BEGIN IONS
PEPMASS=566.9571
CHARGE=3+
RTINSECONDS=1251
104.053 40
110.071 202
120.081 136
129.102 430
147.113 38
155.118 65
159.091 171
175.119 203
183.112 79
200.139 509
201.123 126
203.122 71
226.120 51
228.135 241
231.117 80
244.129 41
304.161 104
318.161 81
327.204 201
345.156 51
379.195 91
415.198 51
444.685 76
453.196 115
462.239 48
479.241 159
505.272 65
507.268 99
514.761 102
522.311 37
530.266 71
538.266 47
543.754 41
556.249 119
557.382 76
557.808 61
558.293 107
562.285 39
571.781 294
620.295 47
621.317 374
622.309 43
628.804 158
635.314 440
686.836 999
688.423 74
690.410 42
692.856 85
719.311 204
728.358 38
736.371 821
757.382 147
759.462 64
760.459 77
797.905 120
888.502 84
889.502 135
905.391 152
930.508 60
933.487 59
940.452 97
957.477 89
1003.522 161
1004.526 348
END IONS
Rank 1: NLVMVNAPSPEESRR
Match probability: 99%
Modifications: none | Chemical formula: C70H119N23O24S | Calculated mass: 1697.8519 Da | Error: -1.4 ppm | Bonds covered: 7 of 14 | From protein: Glycosyl transferase family 51 (Amuc_1241, B2URI1) | Protein positions: 473-487 | Measured neutral mass: 1697.849 Da | Residues whose order the peaks leave open: N1-L2, P8-R14
Annotation: 104.05 is Imm-M, 175.12 is y1+, 200.14 is a2+, 203.12 is int. VM-CO, 228.14 is b2+, 231.12 is int. VM, 327.20 is b3+, 479.24 is y8++, 514.76 is y9++, 530.27 is y4-NH3+, 571.78 is y10++, 621.32 is y11++, 686.84 is y12++, 736.37 is y13++, 940.45 is y8-NH3+, 957.48 is y8+
Further peaks fit a co-eluting peptide: KDEAMAVLVR [z=2] - 244.13 is b2+, 557.38 is y5+, 688.42 is y6+, 888.50 is y8+, 1003.52 is y9+

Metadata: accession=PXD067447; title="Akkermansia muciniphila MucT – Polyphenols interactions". organism=Akkermansia muciniphila ATCC BAA-835. The sample: strain: MucT (ATCC BAA-835); material: cells; medium: basal medium; treatment: vehicle control; time: 12 h. Protease used: trypsin. MS2 spectra: HCD, acquired on Orbitrap Exploris 480.